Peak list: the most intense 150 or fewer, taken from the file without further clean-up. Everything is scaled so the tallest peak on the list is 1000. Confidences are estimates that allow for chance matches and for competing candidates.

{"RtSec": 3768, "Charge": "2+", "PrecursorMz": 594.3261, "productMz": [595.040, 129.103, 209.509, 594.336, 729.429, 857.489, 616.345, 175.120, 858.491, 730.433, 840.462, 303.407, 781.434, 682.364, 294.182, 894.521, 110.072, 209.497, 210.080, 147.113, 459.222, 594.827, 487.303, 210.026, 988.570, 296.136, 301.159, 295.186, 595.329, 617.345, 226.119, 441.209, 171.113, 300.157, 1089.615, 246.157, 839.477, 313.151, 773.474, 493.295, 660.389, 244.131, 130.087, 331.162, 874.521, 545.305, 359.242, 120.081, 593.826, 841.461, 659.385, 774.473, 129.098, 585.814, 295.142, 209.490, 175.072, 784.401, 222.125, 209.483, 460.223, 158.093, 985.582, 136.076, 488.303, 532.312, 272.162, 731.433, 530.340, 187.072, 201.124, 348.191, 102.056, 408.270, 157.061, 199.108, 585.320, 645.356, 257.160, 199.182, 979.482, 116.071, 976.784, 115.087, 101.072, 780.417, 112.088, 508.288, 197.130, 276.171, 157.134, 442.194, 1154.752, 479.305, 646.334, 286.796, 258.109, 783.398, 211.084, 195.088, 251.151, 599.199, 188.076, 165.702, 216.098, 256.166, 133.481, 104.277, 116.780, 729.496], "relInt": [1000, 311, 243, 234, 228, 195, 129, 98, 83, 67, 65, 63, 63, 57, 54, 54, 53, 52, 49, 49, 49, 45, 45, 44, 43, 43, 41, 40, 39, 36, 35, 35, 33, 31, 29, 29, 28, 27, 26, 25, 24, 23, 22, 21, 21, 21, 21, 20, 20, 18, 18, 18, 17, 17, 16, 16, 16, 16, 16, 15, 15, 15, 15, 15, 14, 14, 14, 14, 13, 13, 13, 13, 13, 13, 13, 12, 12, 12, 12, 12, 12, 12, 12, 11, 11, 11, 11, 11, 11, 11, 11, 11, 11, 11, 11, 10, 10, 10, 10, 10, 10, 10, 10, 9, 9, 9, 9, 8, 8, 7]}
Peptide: SDKQLEQLAR
Conf.: high
Formula: C49H86N16O18; Calculated monoisotopic mass: 1186.6306 Da; Bond coverage: 8 of 9; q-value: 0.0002; Precursor neutral mass: 1186.638 Da
Annotation: 175.120 y1+; 246.157 y2+; 359.242 y3+; 487.303 y4+; 616.345 y5+; 729.429 y6+; 857.489 y7+; 985.582 y8+; 493.295 y8++; 331.162 b3+; 459.222 b4+; 158.093 y1-NH3+; 839.477 y7-H2O+; 840.462 y7-NH3+; 313.151 b3-H2O+; 441.209 b4-H2O+; 442.194 b4-NH3+; 175.072 a2+; 585.320 precursor-H2O++; 585.814 precursor-NH3++; 101.072 immonium Q; 102.056 immonium E; 112.088 immonium R-NH3; 460.223 b4+ isotope; 488.303 y4+ isotope; 617.345 y5+ isotope; 730.433 y6+ isotope; 731.433 y6+ 2nd isotope; 841.461 y7-NH3+ isotope; 858.491 y7+ isotope

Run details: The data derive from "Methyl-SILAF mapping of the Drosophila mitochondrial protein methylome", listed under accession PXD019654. Sampled organism(s): Drosophila melanogaster. The sample was digested using trypsin. Fragmentation was carried out by HCD.